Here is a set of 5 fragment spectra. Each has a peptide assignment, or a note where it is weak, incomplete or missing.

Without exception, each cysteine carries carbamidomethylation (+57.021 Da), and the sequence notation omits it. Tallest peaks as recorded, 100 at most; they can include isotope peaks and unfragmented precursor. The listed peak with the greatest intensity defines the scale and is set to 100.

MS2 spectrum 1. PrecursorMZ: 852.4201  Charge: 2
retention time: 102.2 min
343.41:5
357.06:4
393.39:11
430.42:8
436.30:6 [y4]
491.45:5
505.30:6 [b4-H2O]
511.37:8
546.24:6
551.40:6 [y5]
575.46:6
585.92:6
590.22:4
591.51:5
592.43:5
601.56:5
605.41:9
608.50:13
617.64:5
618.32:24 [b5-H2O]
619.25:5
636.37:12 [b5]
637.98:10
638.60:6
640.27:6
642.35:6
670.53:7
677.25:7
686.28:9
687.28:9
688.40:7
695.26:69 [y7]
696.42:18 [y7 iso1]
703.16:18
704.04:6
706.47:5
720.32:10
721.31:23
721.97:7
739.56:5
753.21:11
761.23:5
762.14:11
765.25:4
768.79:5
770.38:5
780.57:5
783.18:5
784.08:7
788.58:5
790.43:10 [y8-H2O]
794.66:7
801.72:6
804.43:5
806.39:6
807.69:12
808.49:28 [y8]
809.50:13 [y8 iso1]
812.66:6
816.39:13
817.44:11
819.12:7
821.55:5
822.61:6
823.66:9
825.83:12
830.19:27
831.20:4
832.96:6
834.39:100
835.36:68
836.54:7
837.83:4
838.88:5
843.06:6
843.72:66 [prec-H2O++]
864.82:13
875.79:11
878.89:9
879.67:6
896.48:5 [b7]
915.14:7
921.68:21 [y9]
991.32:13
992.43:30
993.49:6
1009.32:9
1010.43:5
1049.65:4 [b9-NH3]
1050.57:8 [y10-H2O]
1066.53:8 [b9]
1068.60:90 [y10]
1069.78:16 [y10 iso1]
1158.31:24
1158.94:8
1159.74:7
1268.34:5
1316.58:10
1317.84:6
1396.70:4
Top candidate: CFNTIFLLGSDSTTK [secure, 99%]
Backbone bonds with an ion: 7 of 14

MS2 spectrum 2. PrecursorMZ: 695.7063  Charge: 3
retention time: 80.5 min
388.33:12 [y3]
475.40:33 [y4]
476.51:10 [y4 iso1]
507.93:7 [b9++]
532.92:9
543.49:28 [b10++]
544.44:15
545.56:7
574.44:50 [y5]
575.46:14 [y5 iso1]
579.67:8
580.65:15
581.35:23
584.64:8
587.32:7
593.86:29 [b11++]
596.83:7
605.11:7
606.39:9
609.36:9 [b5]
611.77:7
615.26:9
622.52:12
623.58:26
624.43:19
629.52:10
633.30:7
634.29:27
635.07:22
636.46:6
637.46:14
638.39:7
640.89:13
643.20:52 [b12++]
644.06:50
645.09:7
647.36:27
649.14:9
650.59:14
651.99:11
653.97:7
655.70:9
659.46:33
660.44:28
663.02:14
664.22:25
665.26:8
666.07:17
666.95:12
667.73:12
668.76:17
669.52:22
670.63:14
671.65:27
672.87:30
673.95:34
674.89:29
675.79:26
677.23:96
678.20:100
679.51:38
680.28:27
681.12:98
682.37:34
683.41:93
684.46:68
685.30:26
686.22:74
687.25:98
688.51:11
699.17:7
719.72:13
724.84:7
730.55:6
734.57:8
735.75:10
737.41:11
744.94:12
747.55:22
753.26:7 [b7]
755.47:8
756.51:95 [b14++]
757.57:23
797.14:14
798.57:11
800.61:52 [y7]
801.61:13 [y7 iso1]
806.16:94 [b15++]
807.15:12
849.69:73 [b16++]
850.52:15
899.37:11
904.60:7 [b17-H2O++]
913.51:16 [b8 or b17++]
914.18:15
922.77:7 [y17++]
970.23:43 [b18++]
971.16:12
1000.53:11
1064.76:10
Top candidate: LKDDHSGCTATVILVSQLK [secure, 99%]
Backbone bonds with an ion: 11 of 18

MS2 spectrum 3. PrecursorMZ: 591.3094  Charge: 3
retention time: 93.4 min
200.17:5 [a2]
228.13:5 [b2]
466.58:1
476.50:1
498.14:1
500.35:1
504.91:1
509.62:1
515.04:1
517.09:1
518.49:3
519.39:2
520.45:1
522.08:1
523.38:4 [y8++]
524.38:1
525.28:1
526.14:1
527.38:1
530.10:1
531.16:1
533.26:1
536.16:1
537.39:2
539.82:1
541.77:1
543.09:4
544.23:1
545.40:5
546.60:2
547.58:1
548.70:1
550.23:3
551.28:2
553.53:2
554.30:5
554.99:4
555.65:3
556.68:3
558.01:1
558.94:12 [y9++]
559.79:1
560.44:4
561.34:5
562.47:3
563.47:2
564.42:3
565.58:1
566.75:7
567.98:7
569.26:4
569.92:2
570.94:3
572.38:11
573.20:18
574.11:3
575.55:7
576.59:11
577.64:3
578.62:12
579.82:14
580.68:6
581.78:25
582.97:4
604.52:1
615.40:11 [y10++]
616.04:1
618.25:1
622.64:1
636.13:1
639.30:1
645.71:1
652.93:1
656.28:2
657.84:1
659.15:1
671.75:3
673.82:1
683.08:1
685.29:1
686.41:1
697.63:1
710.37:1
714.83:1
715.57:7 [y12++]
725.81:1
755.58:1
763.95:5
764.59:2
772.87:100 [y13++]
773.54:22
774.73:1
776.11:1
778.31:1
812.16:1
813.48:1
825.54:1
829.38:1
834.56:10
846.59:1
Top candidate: NIDSLLANSYLHQQR [secure, 99%]
Backbone bonds with an ion: 5 of 14

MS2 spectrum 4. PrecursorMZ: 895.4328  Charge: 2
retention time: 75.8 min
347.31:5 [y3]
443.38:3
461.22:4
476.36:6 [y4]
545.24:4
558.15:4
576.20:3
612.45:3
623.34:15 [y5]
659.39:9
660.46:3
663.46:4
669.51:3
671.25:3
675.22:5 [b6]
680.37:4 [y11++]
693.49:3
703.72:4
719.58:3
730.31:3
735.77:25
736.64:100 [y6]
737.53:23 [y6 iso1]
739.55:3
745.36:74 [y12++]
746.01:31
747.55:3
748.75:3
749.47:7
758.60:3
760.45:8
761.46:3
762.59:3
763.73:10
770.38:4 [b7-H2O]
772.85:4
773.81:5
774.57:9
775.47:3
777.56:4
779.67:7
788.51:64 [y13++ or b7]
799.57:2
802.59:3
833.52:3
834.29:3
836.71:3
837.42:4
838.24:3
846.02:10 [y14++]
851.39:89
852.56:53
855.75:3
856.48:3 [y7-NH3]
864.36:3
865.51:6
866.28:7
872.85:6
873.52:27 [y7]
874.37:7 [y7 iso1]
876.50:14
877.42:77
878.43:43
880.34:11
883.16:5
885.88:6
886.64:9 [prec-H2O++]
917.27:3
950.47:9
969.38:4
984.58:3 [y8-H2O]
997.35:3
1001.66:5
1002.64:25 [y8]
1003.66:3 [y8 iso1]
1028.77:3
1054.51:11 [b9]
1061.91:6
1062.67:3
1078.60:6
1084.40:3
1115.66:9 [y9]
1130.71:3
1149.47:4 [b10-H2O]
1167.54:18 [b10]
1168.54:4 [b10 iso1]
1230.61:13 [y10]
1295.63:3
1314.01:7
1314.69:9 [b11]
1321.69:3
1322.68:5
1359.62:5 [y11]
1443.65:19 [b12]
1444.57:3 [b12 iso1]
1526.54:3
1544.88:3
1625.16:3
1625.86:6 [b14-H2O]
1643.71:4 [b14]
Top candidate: VDSEEDIEHIFETVK [secure, 98%]
Backbone bonds with an ion: 12 of 14

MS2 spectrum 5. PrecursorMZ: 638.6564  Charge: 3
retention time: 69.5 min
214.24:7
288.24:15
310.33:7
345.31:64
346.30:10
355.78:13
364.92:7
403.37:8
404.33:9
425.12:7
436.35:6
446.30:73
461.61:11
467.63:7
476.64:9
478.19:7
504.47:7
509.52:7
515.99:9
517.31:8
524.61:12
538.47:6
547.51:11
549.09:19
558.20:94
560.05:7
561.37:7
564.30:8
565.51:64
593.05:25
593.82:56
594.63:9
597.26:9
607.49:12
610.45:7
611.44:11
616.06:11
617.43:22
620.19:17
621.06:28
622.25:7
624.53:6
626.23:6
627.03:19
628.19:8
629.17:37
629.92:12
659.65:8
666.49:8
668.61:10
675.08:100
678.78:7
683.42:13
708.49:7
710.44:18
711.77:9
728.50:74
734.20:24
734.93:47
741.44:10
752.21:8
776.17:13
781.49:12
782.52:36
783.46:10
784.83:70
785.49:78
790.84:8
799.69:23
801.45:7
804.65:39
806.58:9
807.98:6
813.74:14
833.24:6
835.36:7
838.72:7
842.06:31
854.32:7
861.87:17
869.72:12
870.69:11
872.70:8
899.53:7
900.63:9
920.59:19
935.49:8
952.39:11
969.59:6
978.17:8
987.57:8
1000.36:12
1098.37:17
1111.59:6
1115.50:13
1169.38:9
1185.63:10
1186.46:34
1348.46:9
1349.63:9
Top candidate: unassigned

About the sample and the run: The origin of the sample is Saccharomyces cerevisiae. Proteins were subjected to digestion with trypsin. Spectra from LTQ Orbitrap. Fragments were measured at unit resolution, so match them within 0.5 m/z.